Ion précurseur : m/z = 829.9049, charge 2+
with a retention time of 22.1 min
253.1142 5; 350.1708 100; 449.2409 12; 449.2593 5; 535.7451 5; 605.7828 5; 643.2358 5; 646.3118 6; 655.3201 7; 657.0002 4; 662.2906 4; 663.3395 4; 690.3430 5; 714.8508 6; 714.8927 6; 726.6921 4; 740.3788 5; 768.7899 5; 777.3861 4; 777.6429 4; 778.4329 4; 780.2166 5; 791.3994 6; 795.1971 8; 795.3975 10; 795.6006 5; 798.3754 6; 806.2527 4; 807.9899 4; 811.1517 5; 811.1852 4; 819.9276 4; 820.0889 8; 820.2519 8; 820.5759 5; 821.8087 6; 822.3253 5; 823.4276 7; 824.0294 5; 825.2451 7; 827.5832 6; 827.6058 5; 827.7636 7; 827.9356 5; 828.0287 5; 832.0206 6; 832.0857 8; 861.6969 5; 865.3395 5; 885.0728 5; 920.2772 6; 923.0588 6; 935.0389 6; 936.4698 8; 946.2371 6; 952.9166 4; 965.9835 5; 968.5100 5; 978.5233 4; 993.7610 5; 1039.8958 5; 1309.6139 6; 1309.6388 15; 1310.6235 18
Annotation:
253.1142 → y2 +AY
350.1708 → y3 +P
449.2409 → y4 +V
714.8508 → y13(2+)
605.7828 → b11(2+)
1309.6388 → b12 +V
655.3201 → b12(2+)
646.3118 → b12-H2O(2+)
Ranked matches: {"ETLDTSSKGYQVPAY": "strong"}
Molecular formula: C73H111N17O27; Monoisotopic mass: 1657.7835 Da; From protein: Synaptogyrin-3 (Syngr3, Q8R191); Protein positions: 215-229; Precursor neutral mass: 1657.795 Da; Residues the ladder does not order: E1-T2, L3-Q11, A14-Y15

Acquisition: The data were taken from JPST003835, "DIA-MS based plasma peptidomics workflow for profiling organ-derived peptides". Sample species: Mus musculus. Sample conditions: material: cerebellum; extract: endogenous peptide extract. Protease treatment was omitted before the peptides were measured. Spectra from timsTOF HT.